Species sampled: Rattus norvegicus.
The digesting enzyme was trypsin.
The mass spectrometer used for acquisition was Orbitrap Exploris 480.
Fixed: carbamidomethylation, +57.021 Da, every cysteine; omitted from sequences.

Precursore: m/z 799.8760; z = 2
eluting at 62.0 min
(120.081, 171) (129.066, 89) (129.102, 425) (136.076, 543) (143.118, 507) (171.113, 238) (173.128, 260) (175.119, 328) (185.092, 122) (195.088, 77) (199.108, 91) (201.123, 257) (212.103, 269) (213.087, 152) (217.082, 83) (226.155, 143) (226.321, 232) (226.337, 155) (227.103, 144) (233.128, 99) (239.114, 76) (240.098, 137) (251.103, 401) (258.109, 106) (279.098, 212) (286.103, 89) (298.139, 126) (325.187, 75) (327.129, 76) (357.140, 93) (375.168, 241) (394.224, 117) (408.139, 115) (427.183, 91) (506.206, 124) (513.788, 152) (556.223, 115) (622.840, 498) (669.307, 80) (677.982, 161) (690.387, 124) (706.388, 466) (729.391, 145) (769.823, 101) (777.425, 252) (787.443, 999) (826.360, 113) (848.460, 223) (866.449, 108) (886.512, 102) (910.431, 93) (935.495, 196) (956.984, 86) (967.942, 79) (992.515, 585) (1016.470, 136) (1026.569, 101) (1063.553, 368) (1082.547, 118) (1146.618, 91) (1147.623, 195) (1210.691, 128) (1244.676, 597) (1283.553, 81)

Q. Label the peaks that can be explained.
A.
  175.119 y1 +R
  706.388 y6
  777.425 y7 +A
  848.460 y8 +A
  935.495 y9 +S
  992.515 y10 +G
  1063.553 y11 +A
  279.098 b2 +DY
  408.139 b3 +E
  251.103 a2
  120.081 Imm-F
  136.076 Imm-Y

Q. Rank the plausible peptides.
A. DYEQAGSAAPSIFSR (prob. 0.99)
Likely co-fragmented peptide: ISESAPEAEELPPIAHGAPITDR [z=3] - b2 201.123, y7 729.391, y8 866.449, y11 1147.623, y12 1244.676